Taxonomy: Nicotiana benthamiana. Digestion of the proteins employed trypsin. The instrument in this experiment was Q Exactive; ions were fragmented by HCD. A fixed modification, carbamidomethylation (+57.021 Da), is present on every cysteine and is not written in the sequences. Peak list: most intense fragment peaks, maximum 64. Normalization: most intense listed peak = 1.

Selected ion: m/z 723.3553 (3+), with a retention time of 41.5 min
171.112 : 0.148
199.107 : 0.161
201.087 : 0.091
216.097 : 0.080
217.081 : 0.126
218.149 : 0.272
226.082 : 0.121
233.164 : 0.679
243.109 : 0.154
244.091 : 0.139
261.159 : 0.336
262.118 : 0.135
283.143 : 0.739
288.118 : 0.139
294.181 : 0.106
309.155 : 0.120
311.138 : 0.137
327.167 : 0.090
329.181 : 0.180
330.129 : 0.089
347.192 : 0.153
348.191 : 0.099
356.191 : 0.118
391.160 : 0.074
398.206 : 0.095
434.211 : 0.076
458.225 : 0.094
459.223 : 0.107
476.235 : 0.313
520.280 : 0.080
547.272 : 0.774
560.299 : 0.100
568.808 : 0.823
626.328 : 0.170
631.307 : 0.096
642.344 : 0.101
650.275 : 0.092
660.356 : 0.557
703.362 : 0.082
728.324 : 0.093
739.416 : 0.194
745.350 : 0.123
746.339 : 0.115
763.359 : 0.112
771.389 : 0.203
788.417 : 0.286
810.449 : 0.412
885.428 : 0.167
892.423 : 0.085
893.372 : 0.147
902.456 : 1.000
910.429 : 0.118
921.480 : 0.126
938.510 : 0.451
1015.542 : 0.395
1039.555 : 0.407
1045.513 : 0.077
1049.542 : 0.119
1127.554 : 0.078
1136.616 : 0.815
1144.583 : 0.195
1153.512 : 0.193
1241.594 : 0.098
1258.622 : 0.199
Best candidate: LFSEATNFNELNQLAEEAK 99%
Formula: C95H146N24O34 | Calculated mass: 2167.0433 Da | Error: +0.3 ppm | Explained intensity: 59% | Bonds covered: 13 of 18 | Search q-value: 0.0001 | Neutral mass: 2167.044 Da | Residues the ladder does not order: L1-F2, E4-N7, A18-K19
Peaks accounted for: 902.456 is y8, 547.272 is y5, 233.164 is a2, 660.356 is y6, 1015.542 is y9, 261.159 is b2, 476.235 is y4, 788.417 is y7, 218.149 is y2, 771.389 is y7-NH3, 1258.622 is y11, 1144.583 is y10, 1153.512 is b10, 329.181 is y3-H2O, 885.428 is y8-NH3, 243.109 is NQ internal, 347.192 is y3, 244.091 is NE internal, 288.118 is SEA internal, 262.118 is NF internal, 217.081 is SE internal, 745.350 is b7-H2O, 226.082 is NE-H2O internal, 356.191 is LNQ internal, 910.429 is b8, 746.339 is b7-NH3, 763.359 is b7, 459.223 is b4-H2O, 642.344 is y6-H2O, 348.191 is b3, 1241.594 is y11-NH3, 631.307 is b6-H2O, 458.225 is y4-H2O, 201.087 is EA internal, 330.129 is AEE internal, 892.423 is b8-H2O, 216.097 is TN internal, 1127.554 is y10-NH3, 391.160 is FNE internal